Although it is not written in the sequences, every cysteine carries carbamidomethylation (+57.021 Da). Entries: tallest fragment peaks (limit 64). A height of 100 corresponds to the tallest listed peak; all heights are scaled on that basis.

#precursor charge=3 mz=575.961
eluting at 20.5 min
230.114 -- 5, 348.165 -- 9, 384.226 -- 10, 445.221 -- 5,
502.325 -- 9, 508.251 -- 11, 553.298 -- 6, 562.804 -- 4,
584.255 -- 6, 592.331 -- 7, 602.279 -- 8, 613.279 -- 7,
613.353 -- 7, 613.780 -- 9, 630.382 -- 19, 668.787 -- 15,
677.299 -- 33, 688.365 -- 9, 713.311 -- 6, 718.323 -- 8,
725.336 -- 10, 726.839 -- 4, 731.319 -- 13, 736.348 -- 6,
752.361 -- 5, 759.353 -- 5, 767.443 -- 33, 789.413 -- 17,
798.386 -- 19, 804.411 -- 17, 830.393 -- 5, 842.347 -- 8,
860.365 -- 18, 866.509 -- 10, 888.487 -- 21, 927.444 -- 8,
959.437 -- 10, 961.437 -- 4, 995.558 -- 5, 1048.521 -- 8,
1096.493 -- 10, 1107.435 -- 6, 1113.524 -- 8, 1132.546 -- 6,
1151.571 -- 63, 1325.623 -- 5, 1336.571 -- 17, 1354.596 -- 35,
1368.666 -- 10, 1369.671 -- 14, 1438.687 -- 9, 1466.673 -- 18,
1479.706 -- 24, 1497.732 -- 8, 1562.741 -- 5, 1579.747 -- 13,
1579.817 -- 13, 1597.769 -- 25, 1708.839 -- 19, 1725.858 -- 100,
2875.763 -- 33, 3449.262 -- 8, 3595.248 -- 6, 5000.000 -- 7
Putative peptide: KTQEDEEVHQELLK
Probability correct: 99%
Alternative assignments: none in contention
Bond coverage: 11 of 13 | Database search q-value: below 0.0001 | Order taken from the database: T2-Q3, E4-D5
Identified fragments:
502.325	y4
630.382	y5
767.443	y6
384.226	y6^2
866.509	y7
995.558	y8
562.804	y9^2
1368.666	y11
1597.769	y13
602.279	b5
731.319	b6
860.365	b7
959.437	b8
1096.493	b9
677.299	b11^2
1466.673	b12
1579.747	b13
613.353	y5-NH3
1479.706	y12-NH3
713.311	b6-H2O
842.347	b7-H2O
1336.571	b11-NH3
668.787	b11-NH3^2
725.336	b12-NH3^2
1562.741	b13-NH3
1438.687	a12
1725.858	precursor
508.251	internal HQEL
1369.671	y11 isotope

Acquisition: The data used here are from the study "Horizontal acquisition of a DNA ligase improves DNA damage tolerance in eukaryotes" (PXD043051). The specimen is from Adineta vaga. Conditions of this sample: material: whole animal soluble protein extract. Protease used: trypsin. Measured on timsTOF Pro.